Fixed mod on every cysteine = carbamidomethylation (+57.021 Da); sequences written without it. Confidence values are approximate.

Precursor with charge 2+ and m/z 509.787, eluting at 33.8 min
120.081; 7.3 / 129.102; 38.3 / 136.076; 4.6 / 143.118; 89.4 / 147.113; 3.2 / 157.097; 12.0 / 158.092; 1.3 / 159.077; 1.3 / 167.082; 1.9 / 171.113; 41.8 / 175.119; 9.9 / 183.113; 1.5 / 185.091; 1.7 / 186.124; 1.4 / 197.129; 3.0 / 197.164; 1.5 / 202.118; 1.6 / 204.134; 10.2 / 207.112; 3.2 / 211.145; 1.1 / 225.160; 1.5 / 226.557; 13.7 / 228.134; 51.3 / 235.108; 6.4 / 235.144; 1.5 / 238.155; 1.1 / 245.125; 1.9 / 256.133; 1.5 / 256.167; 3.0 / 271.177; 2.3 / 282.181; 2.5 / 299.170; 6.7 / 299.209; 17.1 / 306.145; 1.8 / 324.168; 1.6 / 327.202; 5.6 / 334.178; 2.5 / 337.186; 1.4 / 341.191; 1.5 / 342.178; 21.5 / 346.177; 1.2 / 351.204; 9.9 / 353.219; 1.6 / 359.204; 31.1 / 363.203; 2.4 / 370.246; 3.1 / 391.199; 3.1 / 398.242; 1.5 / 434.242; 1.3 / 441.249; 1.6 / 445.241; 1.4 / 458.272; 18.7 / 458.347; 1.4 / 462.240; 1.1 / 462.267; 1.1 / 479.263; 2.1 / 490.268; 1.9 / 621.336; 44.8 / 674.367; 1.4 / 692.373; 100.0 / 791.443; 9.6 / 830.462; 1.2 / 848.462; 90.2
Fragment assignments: 175.12 y1+ +R, 359.20 y3+ +PS, 458.27 y4+ +V, 621.34 y5+ +Y, 692.37 y6+ +A, 791.44 y7+ +V, 848.46 y8+ +G, 171.11 b2+ +AV, 228.13 b3+ +G, 327.20 b4+ +V, 398.24 b5+ +A, 158.09 y1-NH3+, 245.13 y2-NH3+, 341.19 y3-H2O+, 342.18 y3-NH3+, 441.25 y4-NH3+, 674.37 y6-H2O+, 143.12 a2+, 299.21 a4+, 370.25 a5+, 129.10 internal VG-CO, 157.10 internal VG, 167.08 internal PS-H2O, 185.09 internal PS, 197.13 internal VP, 207.11 internal AY-CO, 235.11 internal AY, 256.17 internal VGV, 334.18 internal VAY, 391.20 internal GVAY, 136.08 immonium Y
Hits:
  AVGVAYVPSR, very strong
Mods: none | Formula: C46H75N13O13 | Matched intensity: 87% | Backbone bonds with an ion: 7 of 9 | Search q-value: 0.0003 | Observed mass: 1017.559 Da

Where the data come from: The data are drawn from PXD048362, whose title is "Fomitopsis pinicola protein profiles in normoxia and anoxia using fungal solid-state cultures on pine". Taxon: Fomitopsis pinicola. Digestion was done with trypsin. The peptides were measured on Orbitrap Exploris 480.